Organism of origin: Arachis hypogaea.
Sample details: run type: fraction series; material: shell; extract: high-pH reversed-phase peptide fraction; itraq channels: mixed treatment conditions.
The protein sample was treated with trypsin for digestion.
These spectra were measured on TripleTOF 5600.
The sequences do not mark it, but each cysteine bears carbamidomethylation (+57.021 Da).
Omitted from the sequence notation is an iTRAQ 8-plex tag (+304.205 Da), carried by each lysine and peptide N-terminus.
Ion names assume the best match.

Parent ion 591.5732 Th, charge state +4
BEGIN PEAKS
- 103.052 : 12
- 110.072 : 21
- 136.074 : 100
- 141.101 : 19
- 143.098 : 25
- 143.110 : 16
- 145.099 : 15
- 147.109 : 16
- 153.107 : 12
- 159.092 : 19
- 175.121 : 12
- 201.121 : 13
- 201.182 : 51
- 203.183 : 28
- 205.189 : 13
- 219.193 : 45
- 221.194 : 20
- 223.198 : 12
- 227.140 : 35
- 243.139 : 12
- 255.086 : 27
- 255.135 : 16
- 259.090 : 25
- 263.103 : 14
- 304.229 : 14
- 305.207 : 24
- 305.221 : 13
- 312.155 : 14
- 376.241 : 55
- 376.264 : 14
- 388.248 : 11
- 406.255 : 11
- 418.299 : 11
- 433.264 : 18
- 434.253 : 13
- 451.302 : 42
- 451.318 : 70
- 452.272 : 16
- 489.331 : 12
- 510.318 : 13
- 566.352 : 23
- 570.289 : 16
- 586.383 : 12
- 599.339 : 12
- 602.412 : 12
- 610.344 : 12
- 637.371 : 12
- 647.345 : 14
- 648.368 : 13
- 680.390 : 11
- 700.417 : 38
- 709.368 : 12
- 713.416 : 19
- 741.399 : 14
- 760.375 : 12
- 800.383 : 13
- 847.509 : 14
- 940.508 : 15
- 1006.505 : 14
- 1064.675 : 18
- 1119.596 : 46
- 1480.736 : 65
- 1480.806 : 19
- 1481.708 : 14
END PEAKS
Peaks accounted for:
| m/z | ion |
|---|---|
| 451.318 | y1+ +K |
| 566.352 | y2+ +D |
| 713.416 | y3+ +F |
| 1006.505 | b6+ |
| 1119.596 | b7+ +L |
| 1480.736 | b10+ +VFD |
| 433.264 | y5-H2O++ |
Candidate sequences: {"AEREESLVFDVAFDK": 0.90}
Modifications: only the fixed ones | Calculated monoisotopic mass: 2362.2630 Da | Error: +0.3 ppm | Explained intensity: 18% | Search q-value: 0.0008 | From protein: Tyrosinase copper-binding domain-containing protein (Ahy_A03g011642, A0A445DRB1) | Protein positions: 469-483 | Order not fixed by the main ion series: A1-S6, V8-D10, V11-A12